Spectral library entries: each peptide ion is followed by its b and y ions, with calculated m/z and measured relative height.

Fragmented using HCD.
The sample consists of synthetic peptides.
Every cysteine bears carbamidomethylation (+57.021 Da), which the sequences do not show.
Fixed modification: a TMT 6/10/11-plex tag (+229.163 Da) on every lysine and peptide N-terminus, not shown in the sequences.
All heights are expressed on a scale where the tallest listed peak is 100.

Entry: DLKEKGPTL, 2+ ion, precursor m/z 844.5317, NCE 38
233.150,2 "y2"
330.202,4 "y3"
345.197,42 "b1"
458.281,12 "b2"
472.794,7 "b4 2+"
615.895,16 "y7 2+"
651.423,47 "b5 2+"
672.437,100 "y8 2+"
679.934,38 "b6 2+"
728.461,7 "b7 2+"
744.482,38 "y5"
778.984,25 "b8 2+"
815.539,25 "b3"
873.524,20 "y6"
944.582,29 "b4"
1230.782,8 "y7"
1343.866,13 "y8"

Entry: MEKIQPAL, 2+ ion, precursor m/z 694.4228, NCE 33
203.139,3 "y2"
300.192,18 "y3"
361.211,4 "b1"
428.250,2 "y4"
480.801,13 "b4 2+"
490.253,4 "b2"
544.831,100 "b5 2+"
593.357,7 "b6 2+"
628.875,28 "b7 2+"
847.511,2 "b3"
898.592,1 "y6"
960.595,3 "b4"
1027.635,1 "y7"
1088.654,8 "b5"

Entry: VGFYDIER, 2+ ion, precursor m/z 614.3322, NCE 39
175.119,96 "y1"
304.162,8 "y2"
329.239,28 "b1"
386.260,14 "b2"
417.246,100 "y3"
532.273,4 "y4"
533.328,28 "b3"
695.336,4 "y5"
696.392,10 "b4"
811.419,87 "b5"
842.404,3 "y6"
899.426,21 "y7"
924.503,8 "b6"
1053.545,11 "b7"

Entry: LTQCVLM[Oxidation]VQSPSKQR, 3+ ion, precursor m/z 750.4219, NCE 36
175.119,36 "y1"
303.178,7 "y2"
343.254,50 "b1"
422.764,36 "y5 2+"
444.302,21 "b2"
466.280,21 "y6 2+"
530.309,14 "y7 2+"
572.361,43 "b3"
579.843,21 "y8 2+"
732.391,79 "b4"
831.460,100 "b5"
844.520,64 "y5"
931.552,64 "y6"
944.544,64 "b6"
954.006,7 "y14 2+"
1038.073,7 "b14 2+"
1059.611,50 "y7"
1091.579,14 "b7"
1158.679,36 "y8"